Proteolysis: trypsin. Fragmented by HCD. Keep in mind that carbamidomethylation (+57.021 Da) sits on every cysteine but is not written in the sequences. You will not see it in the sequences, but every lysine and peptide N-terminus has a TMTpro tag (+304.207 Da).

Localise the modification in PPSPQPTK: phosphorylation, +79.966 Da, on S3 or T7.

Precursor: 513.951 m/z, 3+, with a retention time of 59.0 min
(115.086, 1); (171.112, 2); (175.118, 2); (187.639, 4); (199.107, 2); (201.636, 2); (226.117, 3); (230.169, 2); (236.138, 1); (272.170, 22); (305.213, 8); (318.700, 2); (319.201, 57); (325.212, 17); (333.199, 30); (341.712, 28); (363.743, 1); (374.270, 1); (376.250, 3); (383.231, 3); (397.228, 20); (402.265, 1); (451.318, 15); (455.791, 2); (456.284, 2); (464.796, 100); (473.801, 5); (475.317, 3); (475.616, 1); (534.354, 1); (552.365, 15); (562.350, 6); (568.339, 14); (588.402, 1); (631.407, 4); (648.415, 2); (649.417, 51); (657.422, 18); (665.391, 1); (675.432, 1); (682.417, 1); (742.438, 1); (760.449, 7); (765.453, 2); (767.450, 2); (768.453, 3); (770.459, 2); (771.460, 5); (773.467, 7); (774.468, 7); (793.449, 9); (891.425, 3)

The residue carrying it is S3: PPS(ph)PQPTK. S3, not T7, is consistent with y3(2+) at 325.212, y2 at 552.365 and y3 at 649.417.

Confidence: 99%
Peak labels:
- cleaved tag, 305.213
- y3(2+), 325.212
- a1, 374.270
- b1, 402.265
- y1, 451.318
- y2-H2O, 534.354
- y2, 552.365
- b3-H3PO4, 568.339
- y3-H2O, 631.407
- y3, 649.417
- b4-H3PO4, 665.391
- y4-NH3, 760.449
- b5-H3PO4, 793.449
- b5, 891.425